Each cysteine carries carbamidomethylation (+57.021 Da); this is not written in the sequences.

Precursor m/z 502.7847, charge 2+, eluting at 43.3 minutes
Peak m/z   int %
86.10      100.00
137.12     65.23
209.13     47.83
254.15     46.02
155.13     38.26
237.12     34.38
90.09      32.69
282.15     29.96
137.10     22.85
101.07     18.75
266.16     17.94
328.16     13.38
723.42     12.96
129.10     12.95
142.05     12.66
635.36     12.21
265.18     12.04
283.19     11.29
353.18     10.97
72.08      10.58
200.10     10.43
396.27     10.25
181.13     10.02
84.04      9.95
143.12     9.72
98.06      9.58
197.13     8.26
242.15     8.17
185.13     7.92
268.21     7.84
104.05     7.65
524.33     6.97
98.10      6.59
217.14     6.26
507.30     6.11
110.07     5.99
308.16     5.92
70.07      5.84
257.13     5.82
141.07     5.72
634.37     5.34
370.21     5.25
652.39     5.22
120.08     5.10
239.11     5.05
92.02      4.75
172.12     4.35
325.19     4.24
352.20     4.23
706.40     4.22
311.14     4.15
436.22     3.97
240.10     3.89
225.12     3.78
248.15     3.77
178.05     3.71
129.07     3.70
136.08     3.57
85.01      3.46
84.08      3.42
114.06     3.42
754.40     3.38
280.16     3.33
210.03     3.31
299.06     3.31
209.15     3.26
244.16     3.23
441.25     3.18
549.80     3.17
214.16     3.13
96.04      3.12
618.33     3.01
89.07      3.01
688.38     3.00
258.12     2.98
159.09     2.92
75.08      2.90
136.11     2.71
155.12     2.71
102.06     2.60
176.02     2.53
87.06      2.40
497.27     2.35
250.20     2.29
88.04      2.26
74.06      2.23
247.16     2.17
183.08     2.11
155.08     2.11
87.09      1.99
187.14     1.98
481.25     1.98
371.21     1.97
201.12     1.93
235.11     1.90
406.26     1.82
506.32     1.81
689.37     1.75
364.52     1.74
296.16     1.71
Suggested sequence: ANLAK(+8)QEGR(+10) (toss-up)
Observed mass: 1003.555 Da
Marked peaks: immonium E-H2O (84.04); immonium L/I (86.10); immonium N (87.06); immonium Q (101.07); immonium E (102.06); y1 (185.13); y2-NH3 (225.12); y2 (242.15); b3-NH3 (282.15); b4-H2O (352.20); b4-NH3 (353.18); b4 (370.21); b5 (506.32); y5-NH3 (618.33); b6 (634.37); y5 (635.36); y6-H2O (688.38); y6-NH3 (689.37); y6 (706.40)

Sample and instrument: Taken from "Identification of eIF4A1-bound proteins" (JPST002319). Organism: Homo sapiens. Cleaved with trypsin. Instrument: Q Exactive.